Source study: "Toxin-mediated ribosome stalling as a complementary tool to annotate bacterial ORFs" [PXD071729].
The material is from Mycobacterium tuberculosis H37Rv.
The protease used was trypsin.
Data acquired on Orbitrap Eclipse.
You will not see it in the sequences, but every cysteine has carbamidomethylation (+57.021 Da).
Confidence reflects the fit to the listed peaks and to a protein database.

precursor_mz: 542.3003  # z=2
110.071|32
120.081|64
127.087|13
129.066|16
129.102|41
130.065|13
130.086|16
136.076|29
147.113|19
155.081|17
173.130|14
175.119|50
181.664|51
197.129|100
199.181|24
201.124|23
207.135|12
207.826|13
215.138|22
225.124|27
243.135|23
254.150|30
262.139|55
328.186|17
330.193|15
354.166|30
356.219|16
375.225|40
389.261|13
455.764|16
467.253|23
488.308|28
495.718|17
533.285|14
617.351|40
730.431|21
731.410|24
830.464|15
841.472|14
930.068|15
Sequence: (pyro)-QIELEIIDK - firm
Modified residues: cyclisation to pyroglutamate on the N-terminus
Formula: C49H82N10O17
Backbone bonds with an ion: 7 of 8
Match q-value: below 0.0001
Order not fixed by the main ion series: Q1-I2
Assignments: 129.102 = y1-H2O | 130.086 = y1-NH3 | 147.113 = y1 | 197.129 = a2 | 215.138 = IE-CO internal | 225.124 = b2 | 243.135 = IE internal | 262.139 = y2 | 354.166 = b3 | 356.219 = IEL internal | 375.225 = y3 | 467.253 = b4 | 488.308 = y4 | 617.351 = y5 | 730.431 = y6 | 841.472 = y7-H2O